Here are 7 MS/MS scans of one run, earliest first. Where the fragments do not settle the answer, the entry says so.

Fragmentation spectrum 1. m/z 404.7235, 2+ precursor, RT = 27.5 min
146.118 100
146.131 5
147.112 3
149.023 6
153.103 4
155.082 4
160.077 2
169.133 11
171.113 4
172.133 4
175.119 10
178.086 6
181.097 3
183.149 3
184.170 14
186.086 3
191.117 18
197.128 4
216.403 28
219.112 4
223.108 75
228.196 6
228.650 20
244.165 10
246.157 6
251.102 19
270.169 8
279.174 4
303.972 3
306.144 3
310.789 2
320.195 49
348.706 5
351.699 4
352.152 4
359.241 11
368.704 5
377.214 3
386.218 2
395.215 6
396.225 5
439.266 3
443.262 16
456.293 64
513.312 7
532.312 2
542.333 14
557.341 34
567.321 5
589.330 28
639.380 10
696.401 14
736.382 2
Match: SYTPIAR via the M+1 peak (prob. 95%)
Peak annotations: y1 175.119; a2 223.108; y4^2 228.650; y2 246.157; b2 251.102; y5-H2O^2 270.169; y5^2 279.174; y6-H2O^2 351.699; b3 352.152; y3 359.241; precursor-H2O^2 395.215; y4-NH3 439.266; y4 456.293; y5 557.341

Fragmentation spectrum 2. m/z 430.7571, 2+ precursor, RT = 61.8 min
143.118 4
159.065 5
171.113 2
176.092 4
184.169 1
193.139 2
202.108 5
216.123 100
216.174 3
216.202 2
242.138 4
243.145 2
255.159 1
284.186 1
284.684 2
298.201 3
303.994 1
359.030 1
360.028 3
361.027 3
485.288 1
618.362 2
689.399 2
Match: GIAPNFLK via the M+1 peak (prob. 50%)
Peak annotations: a2 143.118; b2 171.113; y5 618.362; y6 689.399

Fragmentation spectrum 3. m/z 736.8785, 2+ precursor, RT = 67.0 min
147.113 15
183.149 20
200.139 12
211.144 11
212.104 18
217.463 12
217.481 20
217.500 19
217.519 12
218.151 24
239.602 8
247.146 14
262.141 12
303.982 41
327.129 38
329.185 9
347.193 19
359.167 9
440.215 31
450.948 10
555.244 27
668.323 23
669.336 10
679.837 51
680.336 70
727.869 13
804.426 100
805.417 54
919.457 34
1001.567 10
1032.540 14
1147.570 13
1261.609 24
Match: LPNDLDPNFVEAK via the M+1 peak (prob. 99%)
Peak annotations: y1 147.113; a2 183.149; y2-H2O 200.139; b2 211.144; internal-PN 212.104; y2 218.151; internal-FV 247.146; internal-PND 327.129; y3-H2O 329.185; y3 347.193; b4 440.215; internal-PNDLD 555.244; b6 668.323; y12^2 679.837; y12^2 13C 680.336; precursor-NH3^2 727.869; y7 804.426; y8 919.457; y9 1032.540; y10 1147.570; y11 1261.609

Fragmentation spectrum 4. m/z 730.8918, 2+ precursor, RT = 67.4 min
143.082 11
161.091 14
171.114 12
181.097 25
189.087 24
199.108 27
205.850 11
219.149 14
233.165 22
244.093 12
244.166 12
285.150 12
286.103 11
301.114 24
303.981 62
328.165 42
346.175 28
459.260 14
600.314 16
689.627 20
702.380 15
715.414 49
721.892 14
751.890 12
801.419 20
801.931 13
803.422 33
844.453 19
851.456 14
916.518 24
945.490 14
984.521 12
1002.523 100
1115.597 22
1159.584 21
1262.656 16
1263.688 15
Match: PTFIGTEPSLGVSR (prob. 90%)
Peak annotations: a2 171.114; b2-H2O 181.097; b2 199.108; b3-H2O 328.165; b3 346.175; b4 459.260; y7 715.414; precursor-H2O^2 721.892; y8 844.453; y9 945.490; y10-H2O 984.521; y10 1002.523; y11 1115.597; y12 1262.656

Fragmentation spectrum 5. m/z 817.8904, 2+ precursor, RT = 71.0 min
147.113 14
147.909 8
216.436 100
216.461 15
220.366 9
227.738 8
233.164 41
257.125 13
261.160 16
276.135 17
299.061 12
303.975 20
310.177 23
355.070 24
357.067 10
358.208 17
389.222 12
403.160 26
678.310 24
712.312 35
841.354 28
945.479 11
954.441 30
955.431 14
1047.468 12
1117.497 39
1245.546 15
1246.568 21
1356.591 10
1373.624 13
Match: LFQQYLESEADYK via the M+1 peak (prob. 99%)
Peak annotations: y1 147.113; a2 233.164; internal-QQ 257.125; b2 261.160; internal-FQ 276.135; y2 310.177; b3 389.222; y11-H2O^2 678.310; y6 712.312; y7 841.354; y8 954.441; y9 1117.497; y10 1245.546; y11-NH3 1356.591; y11 1373.624

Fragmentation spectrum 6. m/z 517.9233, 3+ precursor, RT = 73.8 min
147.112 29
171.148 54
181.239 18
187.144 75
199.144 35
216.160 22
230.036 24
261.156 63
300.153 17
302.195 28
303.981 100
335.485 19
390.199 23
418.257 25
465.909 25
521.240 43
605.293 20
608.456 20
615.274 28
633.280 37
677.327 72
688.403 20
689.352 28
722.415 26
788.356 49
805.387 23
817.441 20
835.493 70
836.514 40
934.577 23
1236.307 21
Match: IGEGEFIQGVMENK via the M+1 peak (prob. 99%)
Peak annotations: y1 147.112; y2 261.156; b3 300.153; y3 390.199; y4 521.240; a6 605.293; b6-H2O 615.274; b6 633.280; y6 677.327; y7-NH3 788.356; y7 805.387

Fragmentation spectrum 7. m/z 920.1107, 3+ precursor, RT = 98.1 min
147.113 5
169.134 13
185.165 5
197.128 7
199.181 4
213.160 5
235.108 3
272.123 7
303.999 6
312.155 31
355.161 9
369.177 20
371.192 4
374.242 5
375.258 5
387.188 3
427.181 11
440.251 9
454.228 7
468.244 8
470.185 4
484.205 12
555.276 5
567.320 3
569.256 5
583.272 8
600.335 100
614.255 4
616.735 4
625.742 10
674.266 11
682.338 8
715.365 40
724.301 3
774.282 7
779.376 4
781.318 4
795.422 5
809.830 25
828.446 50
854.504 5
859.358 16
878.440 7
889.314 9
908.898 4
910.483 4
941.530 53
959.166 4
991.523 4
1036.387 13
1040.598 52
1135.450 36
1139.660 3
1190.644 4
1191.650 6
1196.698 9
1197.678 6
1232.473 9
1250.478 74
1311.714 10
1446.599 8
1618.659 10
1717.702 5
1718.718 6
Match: DFVDHC(+57.02)DFVDPVDGVVLIDPEQVK via the M+1 peak (prob. 99%)
Peak annotations: y1 147.113; internal-PV-CO 169.134; internal-VL-CO 185.165; internal-PV 197.128; internal-VL 213.160; a2 235.108; internal-VDG 272.123; internal-VDP 312.155; internal-PEQ 355.161; internal-PVDG 369.177; internal-VDGV 371.192; y3 374.242; internal-DPVD 427.181; internal-PEQV 454.228; internal-PVDGV 468.244; internal-DPEQ 470.185; y5 600.335; b5 614.255; b10-H2O^2 616.735; b10^2 625.742; b11^2 674.266; y6 715.365; b6 774.282; b13^2 781.318; b14^2 809.830; y7 828.446; b15^2 859.358; b7 889.314; b16^2 908.898; y8 941.530; b8 1036.387; y9 1040.598; b9 1135.450; y10 1139.660; y11 1196.698; b10-H2O 1232.473; b10 1250.478; y12 1311.714; b12 1446.599; b14 1618.659; b15 1717.702; b15 13C 1718.718

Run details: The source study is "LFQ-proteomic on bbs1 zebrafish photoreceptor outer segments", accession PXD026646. Organism(s): Danio rerio. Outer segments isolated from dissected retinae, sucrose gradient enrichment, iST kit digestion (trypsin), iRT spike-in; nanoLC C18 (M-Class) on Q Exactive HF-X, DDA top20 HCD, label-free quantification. Cleavage enzyme: trypsin. Peptide fragmentation: HCD.